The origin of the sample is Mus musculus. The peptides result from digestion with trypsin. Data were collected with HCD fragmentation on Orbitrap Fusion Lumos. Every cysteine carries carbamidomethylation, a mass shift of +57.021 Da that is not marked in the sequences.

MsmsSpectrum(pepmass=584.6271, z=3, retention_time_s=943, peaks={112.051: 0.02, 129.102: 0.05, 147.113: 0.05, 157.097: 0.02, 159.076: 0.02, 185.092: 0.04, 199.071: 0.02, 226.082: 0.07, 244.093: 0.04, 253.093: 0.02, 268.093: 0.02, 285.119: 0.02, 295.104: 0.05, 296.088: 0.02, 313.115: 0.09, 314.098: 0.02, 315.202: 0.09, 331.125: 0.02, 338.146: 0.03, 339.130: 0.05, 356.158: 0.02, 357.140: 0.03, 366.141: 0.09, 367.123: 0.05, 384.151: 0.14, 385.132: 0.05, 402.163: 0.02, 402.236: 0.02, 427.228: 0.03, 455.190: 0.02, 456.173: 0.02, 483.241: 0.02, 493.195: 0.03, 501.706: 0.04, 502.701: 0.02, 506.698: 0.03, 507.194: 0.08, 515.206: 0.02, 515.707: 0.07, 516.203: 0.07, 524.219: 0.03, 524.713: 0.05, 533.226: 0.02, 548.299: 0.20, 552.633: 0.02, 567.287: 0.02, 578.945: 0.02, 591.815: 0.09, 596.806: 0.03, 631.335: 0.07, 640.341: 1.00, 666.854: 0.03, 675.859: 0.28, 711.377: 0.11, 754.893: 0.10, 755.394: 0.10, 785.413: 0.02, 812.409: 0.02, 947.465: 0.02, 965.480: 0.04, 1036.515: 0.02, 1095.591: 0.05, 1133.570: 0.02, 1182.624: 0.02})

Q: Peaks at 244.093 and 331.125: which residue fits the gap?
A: Peak-to-peak difference 87.032; matches serine (S), residue mass 87.032.

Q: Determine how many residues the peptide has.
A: 18 amino acid residues.

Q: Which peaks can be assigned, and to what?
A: 640.341 is y13(2+); 675.859 is y14(2+); 548.299 is y11(2+); 384.151 is b4-H2O; 711.377 is y15(2+); 755.394 is y16(2+) 13C; 754.893 is y16(2+); 591.815 is y12(2+); 313.115 is b3-H2O; 315.202 is y3; 631.335 is y13-H2O(2+); 226.082 is b2-H2O; 147.113 is y1; 129.102 is y1-H2O; 385.132 is b4-NH3; 1095.591 is y11; 244.093 is b2; 185.092 is internal-PS; 666.854 is y14-H2O(2+); 159.076 is internal-SA; 455.190 is b5-H2O; 157.097 is internal-PS-CO; 331.125 is b3; 456.173 is b5-NH3; 402.236 is y4; 1182.624 is y12; 785.413 is y8; 314.098 is b3-NH3; 402.163 is b4

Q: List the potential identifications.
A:
1. ENSAAPSPGRPQSASPAK, 0.99

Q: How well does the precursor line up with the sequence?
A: The calculated m/z comes out at 584.6272, for an error of -0.2 ppm.

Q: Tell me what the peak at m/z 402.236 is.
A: The peak at m/z 402.236 is y4: the last 4 residues (SPAK), charge 1+.

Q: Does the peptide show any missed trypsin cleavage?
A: Zero.

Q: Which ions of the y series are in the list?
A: y1, y3, y4, y8, y11, y12, y13, y14, y15 and y16.